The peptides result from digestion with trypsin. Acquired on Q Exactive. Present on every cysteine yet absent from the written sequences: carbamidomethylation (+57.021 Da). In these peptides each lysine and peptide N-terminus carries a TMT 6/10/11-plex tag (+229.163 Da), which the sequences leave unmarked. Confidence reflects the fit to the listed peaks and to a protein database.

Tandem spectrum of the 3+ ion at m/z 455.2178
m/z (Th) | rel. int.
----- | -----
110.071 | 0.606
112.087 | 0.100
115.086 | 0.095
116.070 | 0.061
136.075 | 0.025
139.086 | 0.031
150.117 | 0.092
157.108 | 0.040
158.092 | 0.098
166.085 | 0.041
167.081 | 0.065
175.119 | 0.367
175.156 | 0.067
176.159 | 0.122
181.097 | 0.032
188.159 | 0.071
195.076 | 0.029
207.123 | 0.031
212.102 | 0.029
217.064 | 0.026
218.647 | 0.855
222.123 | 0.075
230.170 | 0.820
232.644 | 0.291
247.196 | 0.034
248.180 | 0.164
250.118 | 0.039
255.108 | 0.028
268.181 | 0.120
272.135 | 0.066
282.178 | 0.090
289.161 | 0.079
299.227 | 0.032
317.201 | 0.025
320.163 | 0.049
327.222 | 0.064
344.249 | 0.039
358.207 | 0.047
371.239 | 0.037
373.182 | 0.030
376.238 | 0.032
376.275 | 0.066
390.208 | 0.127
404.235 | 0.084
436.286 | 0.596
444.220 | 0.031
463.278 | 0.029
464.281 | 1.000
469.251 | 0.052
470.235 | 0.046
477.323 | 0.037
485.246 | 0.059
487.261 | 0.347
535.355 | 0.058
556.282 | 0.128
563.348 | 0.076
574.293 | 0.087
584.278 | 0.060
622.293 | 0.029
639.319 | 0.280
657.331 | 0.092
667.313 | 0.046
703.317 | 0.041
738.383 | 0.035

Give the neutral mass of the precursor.
1362.632 Da, found by subtracting 1.00728 from the m/z and multiplying the difference by 3.

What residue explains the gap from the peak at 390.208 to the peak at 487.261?
The gap is 97.053, which matches proline (P), residue mass 97.053.

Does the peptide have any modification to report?
Yes, oxidation on M4 and phosphorylation on S5.

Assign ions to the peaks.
[(110.071, "H immonium"), (112.087, "R-NH3 immonium"), (157.108, "y1-H2O"), (158.092, "y1-NH3"), (175.119, "y1"), (230.170, "cleaved tag"), (232.644, "b2^2"), (272.135, "y2-NH3"), (282.178, "b3^2"), (289.161, "y2"), (299.227, "a1"), (327.222, "b1"), (373.182, "y3-NH3"), (390.208, "y3"), (436.286, "a2"), (464.281, "b2"), (469.251, "y4-H2O"), (470.235, "y4-NH3"), (487.261, "y4"), (535.355, "a3"), (556.282, "y5-H3PO4"), (563.348, "b3"), (703.317, "y6-H3PO4")]

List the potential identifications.
PHVM[Oxidation]S[Phospho]PTNR (confidence 0.99)

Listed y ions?
y1, y2, y3 and y4.

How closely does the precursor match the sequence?
Calculation gives m/z 455.2179, hence an error of -0.2 ppm.

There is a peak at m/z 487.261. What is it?
The ion y4 gives the peak at m/z 487.261; it corresponds to the last 4 residues (PTNR), charge 1+.